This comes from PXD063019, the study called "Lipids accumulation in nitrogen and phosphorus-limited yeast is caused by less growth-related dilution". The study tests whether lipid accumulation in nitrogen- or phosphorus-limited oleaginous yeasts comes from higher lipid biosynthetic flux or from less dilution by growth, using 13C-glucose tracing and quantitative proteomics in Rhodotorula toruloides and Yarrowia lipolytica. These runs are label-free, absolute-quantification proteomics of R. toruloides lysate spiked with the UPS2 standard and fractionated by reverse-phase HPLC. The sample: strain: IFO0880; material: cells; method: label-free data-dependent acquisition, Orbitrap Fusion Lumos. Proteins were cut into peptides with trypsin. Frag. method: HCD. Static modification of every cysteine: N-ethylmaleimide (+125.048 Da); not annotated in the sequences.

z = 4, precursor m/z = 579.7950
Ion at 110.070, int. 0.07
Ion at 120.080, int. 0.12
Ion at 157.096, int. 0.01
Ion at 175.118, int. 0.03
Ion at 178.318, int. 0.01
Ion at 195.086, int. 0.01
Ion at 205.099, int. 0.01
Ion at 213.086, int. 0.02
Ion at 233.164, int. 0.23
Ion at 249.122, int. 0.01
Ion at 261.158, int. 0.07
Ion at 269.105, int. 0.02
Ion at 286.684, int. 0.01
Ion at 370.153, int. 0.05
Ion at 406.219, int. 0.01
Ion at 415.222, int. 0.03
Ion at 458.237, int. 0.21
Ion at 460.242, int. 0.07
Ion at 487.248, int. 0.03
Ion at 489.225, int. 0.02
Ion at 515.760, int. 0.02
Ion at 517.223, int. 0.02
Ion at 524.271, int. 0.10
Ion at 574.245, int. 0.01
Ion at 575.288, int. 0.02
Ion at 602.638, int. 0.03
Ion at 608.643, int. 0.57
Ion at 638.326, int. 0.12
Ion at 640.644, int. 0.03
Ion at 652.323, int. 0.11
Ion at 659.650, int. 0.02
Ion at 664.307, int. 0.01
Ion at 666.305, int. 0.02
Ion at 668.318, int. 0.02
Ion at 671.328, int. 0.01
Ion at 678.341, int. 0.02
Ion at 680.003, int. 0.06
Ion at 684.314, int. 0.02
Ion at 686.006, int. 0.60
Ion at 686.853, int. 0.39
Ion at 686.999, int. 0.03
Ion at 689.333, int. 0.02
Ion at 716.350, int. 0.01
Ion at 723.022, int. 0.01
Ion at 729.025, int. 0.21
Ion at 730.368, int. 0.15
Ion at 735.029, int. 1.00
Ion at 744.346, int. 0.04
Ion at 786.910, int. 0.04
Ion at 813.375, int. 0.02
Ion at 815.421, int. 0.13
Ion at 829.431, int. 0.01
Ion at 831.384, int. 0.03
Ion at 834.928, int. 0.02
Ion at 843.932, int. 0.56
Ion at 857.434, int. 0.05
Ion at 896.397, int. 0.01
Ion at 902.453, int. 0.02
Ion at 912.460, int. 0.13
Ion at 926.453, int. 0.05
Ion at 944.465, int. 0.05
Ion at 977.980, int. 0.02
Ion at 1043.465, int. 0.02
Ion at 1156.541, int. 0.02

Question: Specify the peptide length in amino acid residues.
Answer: Length: 20 residues.

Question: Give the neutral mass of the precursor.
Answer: 2315.151 Da, calculated as (m/z − 1.00728) × 4.

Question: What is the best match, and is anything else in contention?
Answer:
- IFTMHGGLSPDLQSMEQIRR (99%)

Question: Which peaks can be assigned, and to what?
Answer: y1 (175.118), y4^2 (286.684), y7^2 (460.242), y8^2 (524.271), y10^2 (638.326), y11^2 (686.853), y11^3 (458.237), y12^2 (730.368), y12^3 (487.248), y13^2 (786.910), y14^2 (815.421), y15^2 (843.932), y16^2 (912.460), y16^3 (608.643), y17^2 (977.980), y17^3 (652.323), y18^3 (686.006), y19^3 (735.029), b2 (261.158), b7 (744.346), b8 (857.434), b9 (944.465), b11 (1156.541), y7-17 (902.453), y8-17^2 (515.760), y11-17^2 (678.341), y15-18^2 (834.928), b9-18 (926.453), a2 (233.164), a7 (716.350), precursor-18^4 (575.288), int. HG (195.086), int. PD (213.086), int. FT (249.122), int. MH (269.105), int. TMH (370.153), int. FTMH (517.223), immonium H (110.070), immonium F (120.080)

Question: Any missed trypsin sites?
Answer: 1, C-terminal to R19.

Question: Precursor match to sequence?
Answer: Computed m/z 579.7951, giving -0.2 ppm error.

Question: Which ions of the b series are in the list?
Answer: b2, b7, b8, b9 and b11.

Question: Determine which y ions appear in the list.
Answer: y1, y4, y7, y8, y10, y11, y12, y13, y14, y15, y16, y17, y18 and y19.